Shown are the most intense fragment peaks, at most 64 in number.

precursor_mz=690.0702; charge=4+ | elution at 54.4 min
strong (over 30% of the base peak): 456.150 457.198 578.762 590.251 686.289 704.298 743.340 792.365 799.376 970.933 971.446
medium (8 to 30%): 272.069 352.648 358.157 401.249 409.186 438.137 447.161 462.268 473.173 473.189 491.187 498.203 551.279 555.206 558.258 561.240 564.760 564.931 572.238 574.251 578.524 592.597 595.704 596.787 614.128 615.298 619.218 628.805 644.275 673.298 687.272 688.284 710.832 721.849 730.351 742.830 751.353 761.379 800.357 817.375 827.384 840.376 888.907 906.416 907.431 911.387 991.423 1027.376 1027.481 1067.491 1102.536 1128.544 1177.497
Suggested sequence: QC(+57.02)TTVNLEDLVVAHHEM(+15.99)GHIQYF, very likely, 90%
PTMs: carbamidomethylation on C2 and oxidation on M17
Chemical formula: C120H181N33O38S2
Mass error: -6.2 ppm
Intensity explained: 46%
Bonds covered: 10 of 22
Cleavage: one end was not made by the enzyme
Stretches of unproven order: Q1-T4, D9-L10, V12-H14, H15-E16, M17-I20, Q21-F23
Explained peaks:
ion	m/z
y3	457.198
y7	911.387
y9	1177.497
y12++	742.830
y13++	792.365
y15++	906.416
y16++	970.933
y17++	1027.481
b4	491.187
b5	590.251
b6	704.298
b7	817.375
y12-CH4SO++	710.832
b2-NH3	272.069
b4-H2O	473.173
b5-H2O	572.238
b6-H2O	686.289
b6-NH3	687.272
b7-H2O	799.376
b7-NH3	800.357
int LED	358.157

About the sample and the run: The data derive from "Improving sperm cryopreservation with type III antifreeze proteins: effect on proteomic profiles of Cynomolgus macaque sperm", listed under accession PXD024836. Proteolysis: trypsin. Measurements were performed with timsTOF Pro as the instrument.